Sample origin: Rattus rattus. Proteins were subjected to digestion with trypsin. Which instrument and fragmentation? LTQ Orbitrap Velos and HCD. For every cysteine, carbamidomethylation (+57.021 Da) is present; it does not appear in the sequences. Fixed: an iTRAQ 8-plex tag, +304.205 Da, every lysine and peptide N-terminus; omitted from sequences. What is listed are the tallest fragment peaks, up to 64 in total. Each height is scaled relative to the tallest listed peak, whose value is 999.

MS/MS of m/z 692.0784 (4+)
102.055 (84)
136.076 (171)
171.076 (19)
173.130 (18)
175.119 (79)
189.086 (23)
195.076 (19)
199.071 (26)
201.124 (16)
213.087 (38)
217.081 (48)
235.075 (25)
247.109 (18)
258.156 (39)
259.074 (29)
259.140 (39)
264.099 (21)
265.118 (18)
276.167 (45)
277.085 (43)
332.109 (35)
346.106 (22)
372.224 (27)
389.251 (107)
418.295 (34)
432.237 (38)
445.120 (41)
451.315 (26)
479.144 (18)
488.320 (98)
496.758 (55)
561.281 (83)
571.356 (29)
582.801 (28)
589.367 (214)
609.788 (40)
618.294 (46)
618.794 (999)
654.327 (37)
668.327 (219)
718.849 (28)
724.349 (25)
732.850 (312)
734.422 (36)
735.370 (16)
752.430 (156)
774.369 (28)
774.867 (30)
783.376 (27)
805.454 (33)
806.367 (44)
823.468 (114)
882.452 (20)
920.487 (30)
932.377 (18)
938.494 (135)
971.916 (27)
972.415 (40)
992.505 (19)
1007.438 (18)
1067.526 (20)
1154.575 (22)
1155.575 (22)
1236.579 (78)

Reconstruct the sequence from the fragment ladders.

The precursor appears at m/z 692.0784 with charge 4+; its neutral mass is 2764.284 Da.

We read the y series from the C-terminus, starting from water plus a proton (19.018):
y1 175.119: +156.101 = R
y2 276.167: +101.048 = T
y3 389.251: +113.084 = L/I
y4 488.320: +99.069 = V
y5 589.367: +101.047 = T
y6 752.430: +163.063 = Y
y7 823.468: +71.038 = A
y8 938.494: +115.026 = D
y9 1067.526: +129.032 = E
y10 1154.575: +87.049 = S
Gap between the last y ion and the whole peptide (MH+): 1610.72 = an open gap

The b-ion series, read from the N-terminus, with a start of 1.007 (one proton):
b1 418.295: +417.288 = L/I with the terminal +304.21
b3 734.422: +316.127 = possibly C(+57.02) + R
b5 992.505: +258.083 = tentatively E + E
b7 1236.579: +244.074 = possibly D + E, or M(+15.99) + P

Joining the ladders at b 1236.579 and y 1154.575: 375.15 = an open gap

Together the steps give L<gap 316.127><gap 258.083><gap 244.074><gap 375.15>SEDAYTVLTR, with each open stretch written as its mass. L is written for L/I.

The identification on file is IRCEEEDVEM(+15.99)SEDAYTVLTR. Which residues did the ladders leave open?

The gap of 316.127 is RC(+57.02), calculated 316.132.
The gap of 258.083 is EE, calculated 258.085.
The gap of 244.074 is ED, calculated 244.070.
The gap of 375.15 is VEM(+15.99), calculated 375.146.
Its calculated mass is 2764.284 Da, and the precursor gives 2764.284.

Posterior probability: 99%
Peak labels:
b7^2 618.794
b9^2 732.850
b8^2 668.327
y5 589.367
immonium Y 136.076
y6 752.430
y8 938.494
y7 823.468
y3 389.251
y4 488.320
immonium E 102.055
b6^2 561.281
y1 175.119
b7 1236.579
b5^2 496.758
int(SE) 217.081
y2 276.167
b10^2 806.367
int(EM(+15.99)) 277.085
b7-18^2 609.788
b13^2 M+1 972.415
y2-18 258.156
y2-17 259.140
b4^2 432.237
b3 734.422
int(SED) 332.109
b1 418.295
y7-18 805.454
y8-18 920.487
int(EM(+15.99)-18) 259.074
y5-18 571.356
y3-17 372.224
b13^2 971.916
int(SE-18) 199.071
int(M(+15.99)S) 235.075
int(SE-28) 189.086
y10 M+1 1155.575
y10 1154.575
y9 1067.526
b5 992.505
int(TV-28) 173.130
int(M(+15.99)SED) 479.144
int(YT-18) 247.109
int(YT) 265.118
b14^2 1007.438
int(TV) 201.124